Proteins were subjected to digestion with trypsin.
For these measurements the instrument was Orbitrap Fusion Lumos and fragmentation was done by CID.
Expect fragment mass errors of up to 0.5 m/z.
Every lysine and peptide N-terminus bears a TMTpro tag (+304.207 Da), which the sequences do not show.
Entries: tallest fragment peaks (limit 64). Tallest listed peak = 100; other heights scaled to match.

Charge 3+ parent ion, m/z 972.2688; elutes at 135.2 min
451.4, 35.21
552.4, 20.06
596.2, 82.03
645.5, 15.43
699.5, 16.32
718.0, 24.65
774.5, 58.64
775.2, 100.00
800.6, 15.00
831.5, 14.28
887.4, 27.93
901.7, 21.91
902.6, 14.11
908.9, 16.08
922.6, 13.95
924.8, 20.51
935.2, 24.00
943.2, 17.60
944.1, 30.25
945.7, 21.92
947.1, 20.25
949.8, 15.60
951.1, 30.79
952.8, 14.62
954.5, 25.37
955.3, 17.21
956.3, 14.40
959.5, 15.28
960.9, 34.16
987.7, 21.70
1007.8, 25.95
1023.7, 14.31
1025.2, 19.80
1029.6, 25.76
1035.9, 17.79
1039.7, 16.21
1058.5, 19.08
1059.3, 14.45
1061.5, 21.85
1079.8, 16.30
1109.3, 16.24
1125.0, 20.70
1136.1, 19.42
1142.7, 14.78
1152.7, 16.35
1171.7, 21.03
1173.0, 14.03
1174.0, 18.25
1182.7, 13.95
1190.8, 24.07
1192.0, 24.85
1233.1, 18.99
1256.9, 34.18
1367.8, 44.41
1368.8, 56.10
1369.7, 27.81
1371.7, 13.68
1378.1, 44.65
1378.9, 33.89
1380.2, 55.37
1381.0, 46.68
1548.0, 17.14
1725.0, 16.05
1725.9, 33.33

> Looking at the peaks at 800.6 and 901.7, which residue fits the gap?
Spacing 101.1 -> threonine (T), residue mass 101.0.

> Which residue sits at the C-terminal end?
It is lysine (K).

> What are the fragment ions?
y1+ +K 451.4, y2+ +T 552.4, y3+ +F 699.5, y4+ +T 800.6, y5+ +T 901.7, y6+ +Q 1029.6, y7+ +L 1142.7, y9+ +PQ 1367.8, y12+ +PFL 1725.0, y14++ +LK 1136.1, y15++ +A 1171.7, b4+ 645.5, b6+ +LK 1190.8, b6++ 596.2, b8++ +PF 718.0, b9+ +L 1548.0, b9++ 774.5, b11++ +PQ 887.4, b12++ +L 944.1, b13++ +Q 1007.8, b14++ +T 1058.5, b16++ +TF 1182.7, b17++ +T 1233.1, y5+ isotope 902.6

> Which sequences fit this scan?
VGIALKPFLPQLQTTFTK
Reliability: firm
Close rivals: none in contention

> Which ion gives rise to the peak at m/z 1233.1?
m/z 1233.1 is labelled b17++, which refers to the first 17 residues (VGIALKPFLPQLQTTFT), charge 2+.

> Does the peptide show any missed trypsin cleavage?
Zero missed sites.

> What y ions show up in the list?
y1, y2, y3, y4, y5, y6, y7, y9, y12, y14 and y15.